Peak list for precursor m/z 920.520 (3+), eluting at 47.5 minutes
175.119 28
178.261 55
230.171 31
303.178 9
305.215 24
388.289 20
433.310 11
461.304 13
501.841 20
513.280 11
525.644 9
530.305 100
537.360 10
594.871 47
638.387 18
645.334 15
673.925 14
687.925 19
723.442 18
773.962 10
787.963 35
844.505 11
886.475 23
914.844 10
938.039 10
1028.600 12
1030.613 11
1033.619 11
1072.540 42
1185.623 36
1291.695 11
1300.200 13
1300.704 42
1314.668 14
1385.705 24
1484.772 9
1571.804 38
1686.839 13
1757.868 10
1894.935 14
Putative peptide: (tmtpro)-KK(tmtpro)HADSVAELGEQIDNLQR, probability 0.99
Theoretical neutral mass: 2758.5223 Da
Order not shown by the fragments: G11-E12, Q13-I14, N16-L17
Matched peaks:
* 175.119 = y1
* 303.178 = y2
* 530.305 = y4
* 645.334 = y5
* 886.475 = y7
* 1072.540 = y9
* 1185.623 = y10
* 1314.668 = y11
* 1385.705 = y12
* 1484.772 = y13
* 1571.804 = y14
* 1686.839 = y15
* 1757.868 = y16
* 1894.935 = y17
* 433.310 = b1
* 501.841 = b3²⁺
* 537.360 = b4²⁺
* 594.871 = b5²⁺
* 638.387 = b6²⁺
* 687.925 = b7²⁺
* 723.442 = b8²⁺
* 787.963 = b9²⁺
* 844.505 = b10²⁺
* 513.280 = y4-NH3
* 914.844 = p-NH3³⁺
* 305.215 = tag ion

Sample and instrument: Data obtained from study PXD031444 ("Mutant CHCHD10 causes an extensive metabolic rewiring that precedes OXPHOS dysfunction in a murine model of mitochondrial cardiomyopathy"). Sample source (organism): Mus musculus. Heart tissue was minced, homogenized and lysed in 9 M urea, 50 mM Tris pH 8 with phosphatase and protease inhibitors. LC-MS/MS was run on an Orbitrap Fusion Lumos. The peptides come from proteins digested with trypsin. Instrument used: Orbitrap Fusion Lumos. Fragmentation used: HCD.